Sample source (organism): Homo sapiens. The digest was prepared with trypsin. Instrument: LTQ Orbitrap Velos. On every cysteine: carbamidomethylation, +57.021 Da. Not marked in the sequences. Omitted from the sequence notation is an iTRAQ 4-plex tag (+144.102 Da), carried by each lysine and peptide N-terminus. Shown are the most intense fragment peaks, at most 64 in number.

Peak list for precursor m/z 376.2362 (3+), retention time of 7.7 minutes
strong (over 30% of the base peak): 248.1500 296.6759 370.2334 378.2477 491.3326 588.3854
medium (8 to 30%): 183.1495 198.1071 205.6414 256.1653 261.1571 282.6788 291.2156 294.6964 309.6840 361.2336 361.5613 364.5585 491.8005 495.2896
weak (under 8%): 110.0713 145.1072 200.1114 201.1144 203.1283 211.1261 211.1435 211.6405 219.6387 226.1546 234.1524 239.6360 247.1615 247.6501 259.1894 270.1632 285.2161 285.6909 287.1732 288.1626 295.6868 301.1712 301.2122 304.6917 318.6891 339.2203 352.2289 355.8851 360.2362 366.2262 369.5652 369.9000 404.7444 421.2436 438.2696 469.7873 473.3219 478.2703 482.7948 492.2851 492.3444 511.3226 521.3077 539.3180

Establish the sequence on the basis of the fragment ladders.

The precursor ion (m/z 376.2362, charge 3+) has a neutral mass of 1125.687 Da.

y ions read from the C-terminal end; the starting point is water plus a proton (19.018):
y1 291.2156: +272.1978 = K(+144.10)
y2 378.2477: +87.0321 = S
y3 491.3326: +113.0849 = L/I
y4 588.3854: +97.0528 = P
From the end of the y ladder to the whole peptide (MH+): 538.31 = an unassigned stretch

b-ion ladder, read starting at the N-terminus, from a single proton (1.007):
b1 301.2122: +300.2049 = R with the terminal +144.10
b2 438.2696: +137.0574 = H
b3 539.3180: +101.0484 = T

Record: peptide RHTPLSK, matched; mass 1125.686 Da, calculated. The ladders do not distinguish L from I.

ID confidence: 0.99
Peak assignments: y2 (378.2477) | y3 (491.3326) | precursor-H2O^3+ (370.2334) | y4 (588.3854) | y1 (291.2156) | y4^2+ (294.6964) | int. PL-CO (183.1495) | b4-H2O^2+ (309.6840) | b3-H2O^2+ (261.1571) | b2^2+ (219.6387) | b3-H2O (521.3077) | imm. H (110.0713) | b3 (539.3180) | a3 (511.3226) | int. PL (211.1435) | b1 (301.2122) | b4^2+ (318.6891) | y6-H2O^2+ (404.7444) | b2-NH3^2+ (211.1261) | y2-H2O (360.2362) | b2-NH3 (421.2436) | y3-H2O (473.3219) | b2 (438.2696) | y4-H2O^2+ (285.6909) | b3^2+ (270.1632) | b5-H2O^2+ (366.2262)